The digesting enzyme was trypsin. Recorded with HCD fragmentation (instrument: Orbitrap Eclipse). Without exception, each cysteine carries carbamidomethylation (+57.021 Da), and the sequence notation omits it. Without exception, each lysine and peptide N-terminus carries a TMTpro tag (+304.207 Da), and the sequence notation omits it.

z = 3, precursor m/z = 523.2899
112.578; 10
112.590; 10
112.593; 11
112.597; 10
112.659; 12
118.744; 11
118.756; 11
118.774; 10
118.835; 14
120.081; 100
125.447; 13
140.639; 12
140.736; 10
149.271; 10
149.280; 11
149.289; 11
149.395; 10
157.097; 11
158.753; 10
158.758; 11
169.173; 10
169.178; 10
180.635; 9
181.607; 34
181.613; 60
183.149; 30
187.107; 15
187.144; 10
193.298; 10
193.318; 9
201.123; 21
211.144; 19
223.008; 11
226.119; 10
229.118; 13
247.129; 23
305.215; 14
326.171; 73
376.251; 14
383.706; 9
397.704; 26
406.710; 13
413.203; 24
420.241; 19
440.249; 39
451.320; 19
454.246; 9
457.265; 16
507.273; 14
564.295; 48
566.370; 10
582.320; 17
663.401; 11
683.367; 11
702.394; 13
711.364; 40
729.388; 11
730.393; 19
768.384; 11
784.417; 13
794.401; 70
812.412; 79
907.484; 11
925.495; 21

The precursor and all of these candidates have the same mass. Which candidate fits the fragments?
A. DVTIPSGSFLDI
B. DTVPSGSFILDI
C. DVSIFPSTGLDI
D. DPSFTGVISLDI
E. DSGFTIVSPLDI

Which one? E, DSGFTIVSPLDI.

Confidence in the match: confident, 99%
Fragment matches: immonium F = 120.081 | y2-H2O+ = 229.118 | y2+ = 247.129 | cleaved tag = 305.215 | internal-PLD = 326.171 | internal-SPLD = 413.203 | b1+ = 420.241 | y4+ = 457.265 | b2+ = 507.273 | b3+ = 564.295 | a4+ = 683.367 | b4+ = 711.364 | a5+ = 784.417 | b5-H2O+ = 794.401 | b5+ = 812.412 | b6-H2O+ = 907.484 | b6+ = 925.495